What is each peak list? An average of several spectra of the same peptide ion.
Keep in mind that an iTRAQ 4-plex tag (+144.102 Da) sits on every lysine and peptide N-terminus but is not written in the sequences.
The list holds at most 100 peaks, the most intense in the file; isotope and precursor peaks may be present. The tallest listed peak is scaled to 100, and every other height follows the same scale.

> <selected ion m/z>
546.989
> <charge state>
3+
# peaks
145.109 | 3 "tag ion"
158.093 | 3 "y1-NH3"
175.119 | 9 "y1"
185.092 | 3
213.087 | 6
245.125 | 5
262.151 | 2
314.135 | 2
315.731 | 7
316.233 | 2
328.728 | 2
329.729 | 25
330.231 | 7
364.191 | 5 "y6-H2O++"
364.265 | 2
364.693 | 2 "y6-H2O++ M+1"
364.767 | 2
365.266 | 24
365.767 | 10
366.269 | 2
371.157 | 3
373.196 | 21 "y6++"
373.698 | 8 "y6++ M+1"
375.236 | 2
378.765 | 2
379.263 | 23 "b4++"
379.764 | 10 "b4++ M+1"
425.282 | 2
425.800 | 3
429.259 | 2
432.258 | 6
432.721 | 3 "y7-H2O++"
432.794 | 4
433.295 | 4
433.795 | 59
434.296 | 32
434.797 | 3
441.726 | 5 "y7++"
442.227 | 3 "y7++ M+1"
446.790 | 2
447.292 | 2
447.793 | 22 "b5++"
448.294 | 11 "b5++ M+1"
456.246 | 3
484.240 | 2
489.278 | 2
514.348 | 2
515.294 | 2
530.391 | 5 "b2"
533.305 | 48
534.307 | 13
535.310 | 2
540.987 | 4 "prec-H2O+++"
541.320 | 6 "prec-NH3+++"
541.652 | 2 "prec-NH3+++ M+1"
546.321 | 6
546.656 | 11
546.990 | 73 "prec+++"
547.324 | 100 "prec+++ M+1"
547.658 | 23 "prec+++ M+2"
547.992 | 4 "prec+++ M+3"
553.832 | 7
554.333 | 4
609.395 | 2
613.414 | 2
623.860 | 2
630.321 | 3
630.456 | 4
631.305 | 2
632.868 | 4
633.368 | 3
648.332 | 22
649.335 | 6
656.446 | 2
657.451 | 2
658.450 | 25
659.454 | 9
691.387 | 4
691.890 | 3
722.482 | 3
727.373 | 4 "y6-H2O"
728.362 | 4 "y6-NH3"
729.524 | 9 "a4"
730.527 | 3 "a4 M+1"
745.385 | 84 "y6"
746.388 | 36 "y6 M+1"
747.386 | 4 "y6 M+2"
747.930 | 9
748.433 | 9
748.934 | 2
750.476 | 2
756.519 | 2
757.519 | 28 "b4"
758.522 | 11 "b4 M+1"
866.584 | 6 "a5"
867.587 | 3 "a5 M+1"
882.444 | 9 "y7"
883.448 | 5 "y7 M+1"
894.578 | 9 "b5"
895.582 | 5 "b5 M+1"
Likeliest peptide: KLNIHIDDNIR (90%)
Modifications: only the fixed ones
Elemental formula: C66[13C]6H123N21[15N]2O20

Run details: Sample source (organism): Plasmodium falciparum. Fragmentation technique: HCD.